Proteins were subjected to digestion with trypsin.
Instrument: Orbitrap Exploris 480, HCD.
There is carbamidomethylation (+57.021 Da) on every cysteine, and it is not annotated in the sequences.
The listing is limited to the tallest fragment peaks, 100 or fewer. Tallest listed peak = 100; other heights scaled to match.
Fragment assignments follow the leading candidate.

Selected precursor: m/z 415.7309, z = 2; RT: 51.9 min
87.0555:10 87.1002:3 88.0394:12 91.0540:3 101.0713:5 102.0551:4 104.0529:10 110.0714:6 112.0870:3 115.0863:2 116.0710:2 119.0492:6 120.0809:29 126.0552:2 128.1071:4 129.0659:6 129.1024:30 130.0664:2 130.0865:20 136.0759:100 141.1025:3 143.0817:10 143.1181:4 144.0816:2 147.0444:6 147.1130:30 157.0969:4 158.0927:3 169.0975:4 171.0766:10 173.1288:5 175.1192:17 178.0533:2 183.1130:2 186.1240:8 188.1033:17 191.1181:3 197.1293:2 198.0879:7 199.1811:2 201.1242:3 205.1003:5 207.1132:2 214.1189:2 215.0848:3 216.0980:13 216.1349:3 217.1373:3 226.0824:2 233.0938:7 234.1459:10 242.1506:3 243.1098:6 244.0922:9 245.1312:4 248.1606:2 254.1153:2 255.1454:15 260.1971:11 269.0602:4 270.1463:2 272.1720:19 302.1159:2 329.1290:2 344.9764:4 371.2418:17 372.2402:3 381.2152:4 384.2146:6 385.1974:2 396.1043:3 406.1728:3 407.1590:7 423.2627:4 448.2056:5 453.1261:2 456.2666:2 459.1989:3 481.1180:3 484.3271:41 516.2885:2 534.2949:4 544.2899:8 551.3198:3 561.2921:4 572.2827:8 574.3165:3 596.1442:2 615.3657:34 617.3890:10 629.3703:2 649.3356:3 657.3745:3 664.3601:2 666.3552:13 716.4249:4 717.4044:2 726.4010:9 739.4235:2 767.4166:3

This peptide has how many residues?
Length: 7 residues.

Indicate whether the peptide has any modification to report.
None to report.

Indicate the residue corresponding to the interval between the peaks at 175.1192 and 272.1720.
The residue mass of proline (P) is 97.0528, which matches the gap of 97.0528.

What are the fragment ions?
* 87.0555 = a1
* 104.0529 = imm(M)
* 112.0870 = imm(R-17)
* 158.0927 = y1-17
* 175.1192 = y1
* 188.1033 = a2
* 198.0879 = b2-18
* 216.0980 = b2
* 255.1454 = y2-17
* 272.1720 = y2
* 329.1290 = b3-18
* 371.2418 = y3
* 484.3271 = y4
* 615.3657 = y5

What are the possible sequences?
1. NTMLVPR, 99%